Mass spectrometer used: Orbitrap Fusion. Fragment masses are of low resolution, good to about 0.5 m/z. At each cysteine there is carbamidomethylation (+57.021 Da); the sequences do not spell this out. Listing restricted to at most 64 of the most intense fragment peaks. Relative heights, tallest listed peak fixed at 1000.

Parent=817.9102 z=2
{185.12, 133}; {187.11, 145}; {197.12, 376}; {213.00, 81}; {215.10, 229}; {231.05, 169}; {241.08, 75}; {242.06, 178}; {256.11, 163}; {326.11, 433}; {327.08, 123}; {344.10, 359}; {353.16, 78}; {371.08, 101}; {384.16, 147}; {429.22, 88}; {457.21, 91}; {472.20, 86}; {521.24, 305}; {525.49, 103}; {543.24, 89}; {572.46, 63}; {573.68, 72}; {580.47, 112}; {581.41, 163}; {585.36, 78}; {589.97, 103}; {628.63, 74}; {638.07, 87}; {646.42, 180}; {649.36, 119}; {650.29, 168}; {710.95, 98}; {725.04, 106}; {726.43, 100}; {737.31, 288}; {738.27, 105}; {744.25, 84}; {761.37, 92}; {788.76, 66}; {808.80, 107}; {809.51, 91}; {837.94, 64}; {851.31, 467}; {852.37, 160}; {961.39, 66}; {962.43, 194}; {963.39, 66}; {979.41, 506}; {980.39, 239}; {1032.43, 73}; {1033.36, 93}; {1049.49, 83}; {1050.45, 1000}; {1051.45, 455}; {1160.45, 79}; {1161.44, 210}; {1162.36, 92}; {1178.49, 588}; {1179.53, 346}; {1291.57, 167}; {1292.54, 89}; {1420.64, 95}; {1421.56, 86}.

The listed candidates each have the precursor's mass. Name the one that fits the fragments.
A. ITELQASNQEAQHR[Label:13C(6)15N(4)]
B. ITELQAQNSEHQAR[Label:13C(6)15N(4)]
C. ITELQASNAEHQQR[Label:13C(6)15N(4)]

Option B: ITELQAQNSEHQAR[Label:13C(6)15N(4)].

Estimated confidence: 0.99
Explained peaks:
ion	m/z
y1	185.12
a2	187.11
b2-H2O	197.12
b2	215.10
y2	256.11
b3-H2O	326.11
b3	344.10
y3	384.16
a4	429.22
b4	457.21
y4	521.24
b5	585.36
y10²⁺	589.97
y11²⁺	646.42
y5	650.29
y12²⁺	710.95
y6	737.31
y6 13C	738.27
y13²⁺	761.37
p-H2O²⁺	808.80
y7	851.31
y7 13C	852.37
y8-H2O	961.39
y8-NH3	962.43
y8-NH3 13C	963.39
y8	979.41
y8 13C	980.39
y9-H2O	1032.43
y9	1050.45
y9 13C	1051.45
y10-H2O	1160.45
y10-NH3	1161.44
y10-NH3 13C	1162.36
y10	1178.49
y10 13C	1179.53
y11	1291.57
y11 13C	1292.54
y12	1420.64
y12 13C	1421.56